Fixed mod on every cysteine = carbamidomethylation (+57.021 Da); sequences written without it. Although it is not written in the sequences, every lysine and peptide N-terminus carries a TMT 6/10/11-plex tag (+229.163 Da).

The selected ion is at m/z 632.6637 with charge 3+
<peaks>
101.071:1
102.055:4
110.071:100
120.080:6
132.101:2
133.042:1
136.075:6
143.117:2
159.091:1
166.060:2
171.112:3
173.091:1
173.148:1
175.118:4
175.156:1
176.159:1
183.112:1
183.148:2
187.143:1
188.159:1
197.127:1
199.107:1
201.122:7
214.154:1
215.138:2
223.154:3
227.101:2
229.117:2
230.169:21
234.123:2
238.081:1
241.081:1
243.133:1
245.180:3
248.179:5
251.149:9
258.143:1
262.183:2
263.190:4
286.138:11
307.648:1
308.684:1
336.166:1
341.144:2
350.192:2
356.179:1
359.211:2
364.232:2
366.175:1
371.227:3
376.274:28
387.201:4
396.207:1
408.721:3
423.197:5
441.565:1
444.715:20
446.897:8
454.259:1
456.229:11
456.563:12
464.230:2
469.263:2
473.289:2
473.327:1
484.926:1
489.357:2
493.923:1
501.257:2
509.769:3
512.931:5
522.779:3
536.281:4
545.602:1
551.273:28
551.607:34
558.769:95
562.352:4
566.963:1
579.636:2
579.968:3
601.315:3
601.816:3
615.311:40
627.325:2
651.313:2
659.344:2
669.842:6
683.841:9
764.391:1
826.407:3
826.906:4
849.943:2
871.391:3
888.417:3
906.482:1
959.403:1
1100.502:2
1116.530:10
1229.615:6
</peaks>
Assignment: EREEDIDLHLGDIL [0.99]
Modified residues: only the fixed ones; Elemental formula: C79[13C]4H135N20[15N]O29; Theoretical neutral mass: 1894.9839 Da; Precursor error: -7.7 ppm; Explained intensity: 59%; Bonds covered: 9 of 13; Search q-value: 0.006; Species: Mus musculus; Precursor neutral mass: 1894.969 Da
Fragment ions: 102.055 (imm. E); 110.071 (imm. H); 132.101 (y1); 143.117 (internal LG-CO); 171.112 (internal LG); 201.122 (internal DI-CO); 223.154 (internal LH-CO); 229.117 (internal DI); 230.169 (whole tag); 251.149 (internal LH); 286.138 (internal LGD); 359.211 (b1); 364.232 (internal LHL); 366.175 (internal DLH); 387.201 (b4++); 423.197 (internal HLGD); 444.715 (b5++); 501.257 (b6++); 558.769 (b7++); 615.311 (b8++); 627.325 (b3-NH3); 683.841 (b9++); 826.407 (b12++); 826.906 (b12++ M+1); 871.391 (b5-NH3); 888.417 (b5); 1116.530 (b7); 1229.615 (b8)

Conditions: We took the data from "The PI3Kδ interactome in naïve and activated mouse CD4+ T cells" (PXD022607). Taxon: Mus musculus. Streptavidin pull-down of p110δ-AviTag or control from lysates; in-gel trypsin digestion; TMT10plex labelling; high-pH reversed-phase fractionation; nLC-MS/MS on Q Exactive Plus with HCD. Recorded for this sample: material: CD4+ T cell blasts; extract: streptavidin affinity purification; mixed: p110δ-AviTag vs control pull-down, unstimulated vs TCR-stimulated. The proteins had been digested by trypsin. Fragmentation: HCD; instrument: Q Exactive Plus.